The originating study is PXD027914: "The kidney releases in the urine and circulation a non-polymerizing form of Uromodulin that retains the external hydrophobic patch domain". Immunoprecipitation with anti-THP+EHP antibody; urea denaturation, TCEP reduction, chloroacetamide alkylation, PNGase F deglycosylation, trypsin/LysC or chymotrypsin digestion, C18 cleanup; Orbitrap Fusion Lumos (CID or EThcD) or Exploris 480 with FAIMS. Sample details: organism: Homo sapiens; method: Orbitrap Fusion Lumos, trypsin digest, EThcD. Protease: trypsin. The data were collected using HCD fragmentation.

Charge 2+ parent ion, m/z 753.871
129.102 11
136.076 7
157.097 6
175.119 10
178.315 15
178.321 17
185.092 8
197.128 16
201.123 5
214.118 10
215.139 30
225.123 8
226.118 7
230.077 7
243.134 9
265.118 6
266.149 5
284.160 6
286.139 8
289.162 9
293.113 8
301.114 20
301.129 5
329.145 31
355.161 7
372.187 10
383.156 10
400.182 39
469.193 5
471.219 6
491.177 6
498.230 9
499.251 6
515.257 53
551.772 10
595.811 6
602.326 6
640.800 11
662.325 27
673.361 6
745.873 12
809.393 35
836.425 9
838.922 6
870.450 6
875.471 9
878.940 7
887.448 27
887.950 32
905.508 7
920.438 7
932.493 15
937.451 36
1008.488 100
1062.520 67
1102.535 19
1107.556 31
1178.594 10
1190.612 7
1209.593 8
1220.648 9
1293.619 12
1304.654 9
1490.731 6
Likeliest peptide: VNDAVAQFFPENR (0.99)
Modified residues: none
Theoretical neutral mass: 1505.7263 Da
Observed mass: 1505.727 Da
Order not fixed by the main ion series: V1-N2, P10-E11
Peak annotations:
ion	m/z
y1	175.12
y2	289.16
y4	515.26
y5	662.33
y6	809.39
y7	937.45
y8	1008.49
y9	1107.56
y10	1178.59
y11	1293.62
b2	214.12
b3	329.15
b4	400.18
b5	499.25
y4-NH3	498.23
b4-NH3	383.16
a4	372.19
int. ND	230.08
int. DAV	286.14
int. NDA	301.11